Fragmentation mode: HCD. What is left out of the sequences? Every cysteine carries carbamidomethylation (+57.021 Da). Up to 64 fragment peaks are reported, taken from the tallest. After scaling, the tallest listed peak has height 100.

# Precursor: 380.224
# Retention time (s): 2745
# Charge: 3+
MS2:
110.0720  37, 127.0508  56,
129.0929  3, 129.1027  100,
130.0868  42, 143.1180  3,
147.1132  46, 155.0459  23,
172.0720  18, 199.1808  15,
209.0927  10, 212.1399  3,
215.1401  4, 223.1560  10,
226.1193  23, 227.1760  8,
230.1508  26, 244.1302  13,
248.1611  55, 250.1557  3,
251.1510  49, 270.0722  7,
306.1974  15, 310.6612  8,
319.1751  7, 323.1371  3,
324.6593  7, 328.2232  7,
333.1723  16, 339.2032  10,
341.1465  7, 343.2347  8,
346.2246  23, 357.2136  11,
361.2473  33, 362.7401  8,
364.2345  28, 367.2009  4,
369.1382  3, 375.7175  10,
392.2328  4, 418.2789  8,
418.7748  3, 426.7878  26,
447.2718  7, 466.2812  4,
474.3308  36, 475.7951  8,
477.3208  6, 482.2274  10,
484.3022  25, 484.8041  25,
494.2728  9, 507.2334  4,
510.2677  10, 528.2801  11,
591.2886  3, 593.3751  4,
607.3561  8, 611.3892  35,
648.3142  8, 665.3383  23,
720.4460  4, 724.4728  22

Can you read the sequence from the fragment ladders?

A precursor at m/z 380.224 with charge 3+ means a neutral mass of 1137.650 Da.

y series (read from the C-terminus; start 19.018, water plus a proton):
y1 147.1132: +128.0954 = K
y2 248.1611: +101.0479 = T
y3 361.2473: +113.0862 = L/I
y4 474.3308: +113.0835 = L/I
y5 611.3892: +137.0584 = H
y6 724.4728: +113.0836 = L/I
From the final y ion to the full peptide (MH+): 414.18 = a gap that this step does not resolve

b ladder (N-terminus first), start = proton (1.007):
b2 172.0720: +171.0647 = a gap (could be G + N, in either order)
b? 528.2801: +356.2081 = a gap that this step does not resolve
b? 665.3383: +137.0582 = H

The complement of y 724.4728 lies 243.12 from b 172.0720: a gap (could be D + K, or G + W, or R + S, in either order)

From these steps alone: [171.0647][243.12]LHLLTK. L = Leu or Ile.

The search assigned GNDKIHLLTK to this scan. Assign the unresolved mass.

GN accounts for the 171.0647 gap (calc. 171.064).
DK accounts for the 243.12 gap (calc. 243.122).
Total: 1137.651 Da calculated, 1137.650 Da from the precursor.

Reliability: 0.99
Explained peaks: 110.0720 Imm-H; 129.1027 y1-H2O; 130.0868 y1-NH3; 147.1132 y1; 155.0459 b2-NH3; 172.0720 b2; 199.1808 internal LL-CO; 215.1401 internal LT; 223.1560 internal IH-CO; 227.1760 internal LL; 230.1508 y2-H2O; 244.1302 internal DK; 248.1611 y2; 251.1510 internal IH; 270.0722 b3-NH3; 306.1974 y5²⁺; 324.6593 b6-NH3²⁺; 328.2232 internal LLT; 333.1723 b6²⁺; 343.2347 y3-H2O; 357.2136 internal DKI; 361.2473 y3; 362.7401 y6²⁺; 364.2345 internal IHL; 418.2789 y7-NH3²⁺; 426.7878 y7²⁺; 474.3308 y4; 477.3208 internal IHLL; 484.3022 y8²⁺; 484.8041 y8²⁺ iso1; 494.2728 internal DKIH; 510.2677 b5-H2O; 528.2801 b5; 593.3751 y5-H2O; 611.3892 y5; 648.3142 b6-NH3; 665.3383 b6; 724.4728 y6